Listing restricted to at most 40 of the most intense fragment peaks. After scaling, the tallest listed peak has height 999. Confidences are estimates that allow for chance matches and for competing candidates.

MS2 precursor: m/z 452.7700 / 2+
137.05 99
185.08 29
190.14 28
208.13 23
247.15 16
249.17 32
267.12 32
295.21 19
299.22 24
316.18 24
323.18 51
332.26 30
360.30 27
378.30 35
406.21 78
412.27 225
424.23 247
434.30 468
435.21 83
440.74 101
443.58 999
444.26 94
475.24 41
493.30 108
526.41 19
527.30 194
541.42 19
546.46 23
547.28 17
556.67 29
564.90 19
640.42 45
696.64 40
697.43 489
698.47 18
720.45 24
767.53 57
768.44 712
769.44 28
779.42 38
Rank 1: K[Label:13C(6)15N(2)]AGIDINR[Label:13C(6)15N(4)] (prob. 0.99)
PTMs: a heavy SILAC label on K1 and a heavy SILAC label on R8; Chemical formula: C25[13C]12H67N7[15N]6O12; Theoretical neutral mass: 903.5257 Da; Share of listed intensity explained: 65%; Bond coverage: 7 of 7; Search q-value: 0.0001; From protein: Large ribosomal subunit protein bL20 (rplT, A6QHL2); Protein positions: 85-92; Organism: Staphylococcus aureus; Measured neutral mass: 903.525 Da; Residues the ladder does not order: none
Interpreted peaks: 443.58 = precursor-H2O++, 768.44 = y7, 697.43 = y6, 412.27 = y3, 527.30 = y4, 493.30 = b5, 640.42 = y5, 475.24 = b5-H2O, 378.30 = b4, 185.08 = y1, 190.14 = b2-H2O, 769.44 = y7 isotope, 360.30 = b4-H2O, 720.45 = b7, 299.22 = y2, 208.13 = b2, 698.47 = y6 isotope, 247.15 = b3-H2O

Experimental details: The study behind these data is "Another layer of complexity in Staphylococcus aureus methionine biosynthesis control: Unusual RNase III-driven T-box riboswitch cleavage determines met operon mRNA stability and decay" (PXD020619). Taxon: Staphylococcus aureus subsp. aureus str. Newman. Experimental condition: strain: Newman; material: cells; medium: chemically defined medium without methionine; treatment: methionine addition after methionine deprivation; dose: 10 mM methionine. Enzyme used for proteolysis: trypsin. Fragments were measured at unit resolution, so match them within 0.5 m/z.